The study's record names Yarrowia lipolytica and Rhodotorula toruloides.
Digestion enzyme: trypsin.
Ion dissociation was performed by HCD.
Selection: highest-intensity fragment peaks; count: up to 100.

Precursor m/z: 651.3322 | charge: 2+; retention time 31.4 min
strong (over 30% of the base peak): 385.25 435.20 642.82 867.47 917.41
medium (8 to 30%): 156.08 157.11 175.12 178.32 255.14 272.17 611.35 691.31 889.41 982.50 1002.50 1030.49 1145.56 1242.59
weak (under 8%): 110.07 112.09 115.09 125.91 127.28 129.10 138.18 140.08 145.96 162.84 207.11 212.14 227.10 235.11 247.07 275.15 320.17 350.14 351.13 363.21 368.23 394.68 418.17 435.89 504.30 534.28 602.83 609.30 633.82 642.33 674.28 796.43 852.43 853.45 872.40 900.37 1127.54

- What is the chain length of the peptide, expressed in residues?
  The peptide has 11 residues.

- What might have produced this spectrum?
  * RYDAANPELPR, high

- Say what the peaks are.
  112.09 [R-NH3 immonium]; 157.11 [y1-H2O]; 175.12 [y1]; 227.10 [internal-PE]; 255.14 [y2-NH3]; 272.17 [y2]; 320.17 [b2]; 350.14 [internal-YDA]; 368.23 [y3-NH3]; 385.25 [y3]; 394.68 [b7^2+]; 418.17 [b3-NH3]; 435.20 [b3]; 611.35 [y5]; 642.33 [precursor-H2O^2+]; 642.82 [precursor-NH3^2+]; 674.28 [b6-NH3]; 691.31 [b6]; 796.43 [y7]; 867.47 [y8]; 889.41 [a8]; 900.37 [b8-NH3]; 917.41 [b8]; 982.50 [y9]; 1002.50 [a9]; 1030.49 [b9]; 1127.54 [b10]; 1145.56 [y10]

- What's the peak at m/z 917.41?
  m/z 917.41 corresponds to b8, i.e. the first 8 residues (RYDAANPE), charge 1+.